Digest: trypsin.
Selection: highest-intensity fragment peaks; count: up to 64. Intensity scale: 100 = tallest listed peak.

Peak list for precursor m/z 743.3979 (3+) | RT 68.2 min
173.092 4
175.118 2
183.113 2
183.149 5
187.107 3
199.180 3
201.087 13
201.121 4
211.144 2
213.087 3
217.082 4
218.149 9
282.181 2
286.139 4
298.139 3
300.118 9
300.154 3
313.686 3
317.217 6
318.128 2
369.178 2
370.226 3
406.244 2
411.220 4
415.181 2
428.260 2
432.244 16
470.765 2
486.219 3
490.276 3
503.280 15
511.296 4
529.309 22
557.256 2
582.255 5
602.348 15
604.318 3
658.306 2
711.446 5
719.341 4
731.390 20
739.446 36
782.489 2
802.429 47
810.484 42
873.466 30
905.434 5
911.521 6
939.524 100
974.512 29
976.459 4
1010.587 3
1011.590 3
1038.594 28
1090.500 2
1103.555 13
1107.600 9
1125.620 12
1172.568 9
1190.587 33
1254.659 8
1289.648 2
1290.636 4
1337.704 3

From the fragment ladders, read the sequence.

Precursor neutral mass is 2227.172 Da (m/z 743.3979, charge state 3+).

y series, C-terminal end first, starting from the mass of water plus a proton (19.018):
y2 218.149: +199.131 = a gap (could be A + K, in either order)
y3 317.217: +99.068 = V
y4 432.244: +115.027 = D
y5 503.280: +71.036 = A
y6 602.348: +99.068 = V
y7 731.390: +129.042 = E
y8 802.429: +71.039 = A
y9 873.466: +71.037 = A
y10 974.512: +101.046 = T
y11 1103.555: +129.043 = E
y12 1190.587: +87.032 = S
y13 1289.648: +99.061 = V
The gap from the last y ion to the whole peptide (MH+) is 938.53, which corresponds to an unassigned stretch

The b ladder begins at 1.007 (a proton) and is read from the N-terminus:
b 428.260: +427.253 = an unassigned stretch
b 529.309: +101.049 = T
b 739.446: +210.137 = a gap (could be L/I + P, in either order)
b 810.484: +71.038 = A
b 939.524: +129.040 = E
b 1038.594: +99.070 = V
b 1125.620: +87.026 = S
b 1254.659: +129.039 = E

Partial sequence: <gap 427.253>T<gap 210.137>AEVSETAAEVADV<gap 199.131>.

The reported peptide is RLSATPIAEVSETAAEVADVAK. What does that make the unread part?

427.253: RLSA, 427.254 by calculation
210.137: PI, 210.137 by calculation
199.131: AK, 199.132 by calculation
Its calculated mass is 2227.170 Da, and the precursor gives 2227.172.

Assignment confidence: very strong, 99%
Ion assignments: internal AT 173.092; internal PI-CO 183.149; internal VS 187.107; internal AE 201.087; y2-NH3 201.121; internal PI 211.144; internal SE 217.082; y2 218.149; internal PIA 282.181; internal VAD 286.139; internal SET-H2O 300.118; internal AEV 300.154; b6 2+ 313.686; y3 317.217; internal SET 318.128; b7 2+ 370.226; internal PIAE 411.220; internal EVAD 415.181; b4 428.260; y4 432.244; y5 503.280; b5-H2O 511.296; b5 529.309; y6 602.348; a7 711.446; y7 731.390; b7 739.446; a8 782.489; y8 802.429; b8 810.484; y9 873.466; b9 939.524; y10 974.512; b10 1038.594; y11 1103.555; b11 1125.620; y12-H2O 1172.568; y12 1190.587; b12 1254.659; y13 1289.648; b13-H2O 1337.704